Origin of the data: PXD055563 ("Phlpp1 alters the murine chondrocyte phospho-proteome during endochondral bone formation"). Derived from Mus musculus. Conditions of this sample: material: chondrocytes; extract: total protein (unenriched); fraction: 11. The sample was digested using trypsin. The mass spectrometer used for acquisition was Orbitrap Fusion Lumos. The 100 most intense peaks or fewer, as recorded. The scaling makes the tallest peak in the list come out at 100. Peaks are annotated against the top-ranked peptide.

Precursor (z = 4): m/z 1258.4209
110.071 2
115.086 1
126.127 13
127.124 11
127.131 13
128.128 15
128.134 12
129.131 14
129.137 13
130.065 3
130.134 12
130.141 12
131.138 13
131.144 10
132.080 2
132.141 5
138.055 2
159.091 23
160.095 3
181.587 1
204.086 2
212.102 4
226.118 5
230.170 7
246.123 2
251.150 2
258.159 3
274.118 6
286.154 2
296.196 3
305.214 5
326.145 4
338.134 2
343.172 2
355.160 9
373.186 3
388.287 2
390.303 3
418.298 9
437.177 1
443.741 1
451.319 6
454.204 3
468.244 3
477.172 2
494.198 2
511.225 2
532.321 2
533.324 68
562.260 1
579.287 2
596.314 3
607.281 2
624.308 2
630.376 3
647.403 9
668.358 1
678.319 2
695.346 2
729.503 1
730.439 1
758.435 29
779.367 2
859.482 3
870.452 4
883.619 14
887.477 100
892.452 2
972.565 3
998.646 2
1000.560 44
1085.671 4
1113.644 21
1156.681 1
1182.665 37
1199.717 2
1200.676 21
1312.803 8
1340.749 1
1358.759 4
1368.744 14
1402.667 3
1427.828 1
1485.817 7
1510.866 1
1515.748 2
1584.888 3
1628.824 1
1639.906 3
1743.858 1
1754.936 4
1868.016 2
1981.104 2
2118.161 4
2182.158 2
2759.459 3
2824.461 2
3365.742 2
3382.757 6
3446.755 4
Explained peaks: 451.319 y1 | 883.619 y2 | 998.646 y3 | 1085.671 y4 | 1199.717 y5 | 1312.803 y6 | 1427.828 y7 | 2182.158 y13 | 3446.755 y25 | 418.298 b1 | 533.324 b2 | 630.376 b3 | 758.435 b4 | 887.477 b5 | 1000.560 b6 | 1113.644 b7 | 1200.676 b8 | 1485.817 b10 | 1584.888 b11 | 1510.866 y8-CH4SO | 1639.906 y9-CH4SO | 1754.936 y10-CH4SO | 1868.016 y11-CH4SO | 1981.104 y12-CH4SO | 2118.161 y13-CH4SO | 2759.459 y19-CH4SO | 3382.757 y25-CH4SO | 870.452 b5-NH3 | 1182.665 b8-H2O | 1368.744 b9-H2O | 390.303 a1 | 730.439 a4 | 859.482 a5 | 972.565 a6 | 212.102 internal PN | 226.118 internal PQ | 246.123 internal SW-CO | 251.150 internal LH | 258.159 internal WV-CO | 274.118 internal SW | 286.154 internal WV | 296.196 internal VVP | 326.145 internal PNN | 355.160 internal PQE | 373.186 internal SWV | 454.204 internal PNNQ | 468.244 internal PQEL | 511.225 internal PNNQG | 624.308 internal PNNQGI | 668.358 internal PQELLS | 110.071 immonium H | 159.091 immonium W | 305.214 cleaved tag | 126.127 tag reporter | 127.124 tag reporter | 127.131 tag reporter | 128.128 tag reporter | 128.134 tag reporter | 129.131 tag reporter | 129.137 tag reporter | 130.134 tag reporter | 130.141 tag reporter | 131.138 tag reporter | 131.144 tag reporter | 132.141 tag reporter | 160.095 immonium W M+1
Sequence: (tmtpro)-LDPQELLSWVVPNNQGIAQEEALHLIDEM(ox)DLNSDK(tmtpro)K(tmtpro)
Estimated probability: 99%
Molecular formula: C203[13C]21H360N50[15N]6O71S; Precursor error: +0.3 ppm; Protein: Reticulocalbin-2 (Rcn2, Q8BP92); Species: Mus musculus; Neutral mass: 5029.654 Da